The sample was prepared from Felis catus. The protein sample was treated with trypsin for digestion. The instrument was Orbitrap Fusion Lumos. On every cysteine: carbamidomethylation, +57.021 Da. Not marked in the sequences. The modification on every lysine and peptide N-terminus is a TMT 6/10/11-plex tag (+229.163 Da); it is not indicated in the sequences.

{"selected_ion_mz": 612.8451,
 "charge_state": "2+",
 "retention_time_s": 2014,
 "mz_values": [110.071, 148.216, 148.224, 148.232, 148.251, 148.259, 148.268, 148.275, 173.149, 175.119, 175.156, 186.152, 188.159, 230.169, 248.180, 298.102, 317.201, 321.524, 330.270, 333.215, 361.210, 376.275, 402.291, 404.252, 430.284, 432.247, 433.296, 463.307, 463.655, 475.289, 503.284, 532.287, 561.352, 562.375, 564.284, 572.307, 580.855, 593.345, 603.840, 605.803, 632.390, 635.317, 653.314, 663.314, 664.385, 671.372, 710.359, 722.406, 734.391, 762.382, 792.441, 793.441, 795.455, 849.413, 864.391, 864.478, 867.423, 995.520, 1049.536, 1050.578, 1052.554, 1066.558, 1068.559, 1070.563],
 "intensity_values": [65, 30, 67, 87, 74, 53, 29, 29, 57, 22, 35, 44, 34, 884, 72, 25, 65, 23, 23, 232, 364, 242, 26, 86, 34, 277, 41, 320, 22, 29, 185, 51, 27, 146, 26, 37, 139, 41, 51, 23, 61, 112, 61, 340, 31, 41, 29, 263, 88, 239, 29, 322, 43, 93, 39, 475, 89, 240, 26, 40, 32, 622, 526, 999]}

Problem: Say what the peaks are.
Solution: 376.275 -> y1, 463.307 -> y2, 562.375 -> y3, 722.406 -> y4, 793.441 -> y5, 864.478 -> y6, 361.210 -> b1, 432.247 -> b2, 503.284 -> b3, 663.314 -> b4, 762.382 -> b5, 849.413 -> b6, 333.215 -> a1, 404.252 -> a2, 475.289 -> a3, 635.317 -> a4, 734.391 -> a5, 603.840 -> precursor-H2O++, 230.169 -> tag ion

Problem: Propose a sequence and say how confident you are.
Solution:
#1 MAACVSK [0.99]

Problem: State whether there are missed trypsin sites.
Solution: No missed sites.

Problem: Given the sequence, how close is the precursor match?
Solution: The m/z should be 612.8459 in theory, so the error is -1.3 ppm.